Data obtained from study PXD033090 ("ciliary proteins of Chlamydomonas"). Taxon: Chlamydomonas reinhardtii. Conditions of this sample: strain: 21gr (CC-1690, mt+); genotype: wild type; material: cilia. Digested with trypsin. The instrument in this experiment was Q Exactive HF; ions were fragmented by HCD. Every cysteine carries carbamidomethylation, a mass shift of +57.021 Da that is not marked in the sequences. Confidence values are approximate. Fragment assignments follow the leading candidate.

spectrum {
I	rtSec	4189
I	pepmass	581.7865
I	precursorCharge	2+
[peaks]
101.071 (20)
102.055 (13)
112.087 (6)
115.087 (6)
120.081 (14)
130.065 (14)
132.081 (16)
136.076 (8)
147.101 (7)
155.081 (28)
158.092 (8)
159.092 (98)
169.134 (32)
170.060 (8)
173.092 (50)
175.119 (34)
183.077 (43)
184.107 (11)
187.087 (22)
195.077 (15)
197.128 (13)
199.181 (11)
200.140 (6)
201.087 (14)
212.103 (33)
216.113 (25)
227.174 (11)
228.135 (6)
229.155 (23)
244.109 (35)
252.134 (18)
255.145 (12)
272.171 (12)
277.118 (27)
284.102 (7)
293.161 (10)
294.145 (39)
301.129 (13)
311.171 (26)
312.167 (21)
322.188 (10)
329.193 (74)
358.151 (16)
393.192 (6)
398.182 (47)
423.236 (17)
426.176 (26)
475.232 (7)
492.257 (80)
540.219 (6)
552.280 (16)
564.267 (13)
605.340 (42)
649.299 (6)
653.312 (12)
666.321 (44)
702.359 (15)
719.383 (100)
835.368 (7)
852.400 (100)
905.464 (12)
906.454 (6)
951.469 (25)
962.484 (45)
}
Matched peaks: y1 +R = 175.119 | y2 +P = 272.171 | y3 +G = 329.193 | y4 +Y = 492.257 | y5 +L = 605.340 | y6 +N = 719.383 | y7 +W = 905.464 | y8 +G = 962.484 | b2 +EA = 201.087 | y1-NH3 = 158.092 | y2-NH3 = 255.145 | y3-NH3 = 312.167 | y4-NH3 = 475.232 | y6-NH3 = 702.359 | b2-H2O = 183.077 | b4-H2O = 426.176 | b5-H2O = 540.219 | a1 = 102.055 | a2 = 173.092 | GP internal = 155.081 | NL-CO internal = 200.140 | GW-CO internal = 216.113 | NL internal = 228.135 | GW internal = 244.109 | WN internal = 301.129 | GWN internal = 358.151 | imm(R-NH3) = 112.087 | imm(Y) = 136.076 | imm(W) = 159.092
Top candidate: EAGWNLYGPR
Reliability: 0.99
Formula: C53H75N15O15 | Calculated mass: 1161.5567 Da | Share of listed intensity explained: 55% | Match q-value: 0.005 | Protein match: Uncharacterized protein (CHLRE_15g639100v5, A0A2K3CWR1) | Protein positions: 336-345 | Protein's organism: Chlamydomonas reinhardtii | Residues whose order the peaks leave open: E1-A2